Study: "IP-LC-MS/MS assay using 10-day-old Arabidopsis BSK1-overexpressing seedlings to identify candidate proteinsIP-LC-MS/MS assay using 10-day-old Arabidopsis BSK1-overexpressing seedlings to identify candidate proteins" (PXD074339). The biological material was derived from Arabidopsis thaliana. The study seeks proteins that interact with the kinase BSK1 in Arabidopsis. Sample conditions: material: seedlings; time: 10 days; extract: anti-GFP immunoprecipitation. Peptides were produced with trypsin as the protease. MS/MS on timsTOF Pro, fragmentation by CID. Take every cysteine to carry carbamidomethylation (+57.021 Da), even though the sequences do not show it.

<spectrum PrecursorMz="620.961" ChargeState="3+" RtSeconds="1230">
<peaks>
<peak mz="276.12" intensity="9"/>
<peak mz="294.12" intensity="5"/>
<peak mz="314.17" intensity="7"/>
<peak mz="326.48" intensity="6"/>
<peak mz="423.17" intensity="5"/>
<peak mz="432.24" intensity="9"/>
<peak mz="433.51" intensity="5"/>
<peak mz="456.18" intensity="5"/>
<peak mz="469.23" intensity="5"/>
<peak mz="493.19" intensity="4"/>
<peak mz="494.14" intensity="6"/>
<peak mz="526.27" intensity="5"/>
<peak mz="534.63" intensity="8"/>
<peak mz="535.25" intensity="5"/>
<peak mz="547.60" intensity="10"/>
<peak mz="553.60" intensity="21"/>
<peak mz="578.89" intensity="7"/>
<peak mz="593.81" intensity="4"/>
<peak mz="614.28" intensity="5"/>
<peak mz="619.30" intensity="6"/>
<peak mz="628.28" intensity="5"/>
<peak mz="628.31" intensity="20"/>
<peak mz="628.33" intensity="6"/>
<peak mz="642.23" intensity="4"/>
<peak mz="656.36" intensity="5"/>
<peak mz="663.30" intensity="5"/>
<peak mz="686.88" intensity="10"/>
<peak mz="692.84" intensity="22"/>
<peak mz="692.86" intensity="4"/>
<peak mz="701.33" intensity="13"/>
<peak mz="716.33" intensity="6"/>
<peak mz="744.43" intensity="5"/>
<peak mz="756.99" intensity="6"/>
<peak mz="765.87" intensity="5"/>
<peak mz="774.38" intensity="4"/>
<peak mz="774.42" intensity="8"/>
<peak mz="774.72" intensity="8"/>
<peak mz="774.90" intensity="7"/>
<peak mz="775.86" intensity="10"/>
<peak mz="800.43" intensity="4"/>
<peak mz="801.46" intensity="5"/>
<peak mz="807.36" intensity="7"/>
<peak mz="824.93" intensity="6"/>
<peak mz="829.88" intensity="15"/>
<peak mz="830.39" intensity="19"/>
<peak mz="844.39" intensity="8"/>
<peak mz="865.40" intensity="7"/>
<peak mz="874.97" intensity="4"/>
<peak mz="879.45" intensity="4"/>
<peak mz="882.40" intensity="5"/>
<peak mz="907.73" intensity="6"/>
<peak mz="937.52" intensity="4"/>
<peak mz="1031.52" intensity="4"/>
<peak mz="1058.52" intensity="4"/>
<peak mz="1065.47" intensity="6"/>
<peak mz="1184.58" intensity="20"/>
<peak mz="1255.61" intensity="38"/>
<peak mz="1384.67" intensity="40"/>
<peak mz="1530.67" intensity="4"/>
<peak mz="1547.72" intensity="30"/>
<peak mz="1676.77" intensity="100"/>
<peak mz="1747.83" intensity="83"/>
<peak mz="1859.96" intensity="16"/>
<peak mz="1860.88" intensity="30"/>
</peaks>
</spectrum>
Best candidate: LAEYEASCHGPGKWQK - probable, 90%
Molecular formula: C82H121N23O25S
Share of listed intensity explained: 57%
Residues the ladder does not order: S7-C8, G10-K16
Matched peaks:
1676.77	y14
1747.83	y15
1384.67	y12
1255.61	y11
1860.88	parent
1547.72	y13
692.84	y12^2+
628.31	y11^2+
1184.58	y10
829.88	y14-18^2+
865.40	y15-18^2+
314.17	b3
619.30	y11-18^2+
937.52	y8
493.19	internal-AEYE
1530.67	y13-17
800.43	y7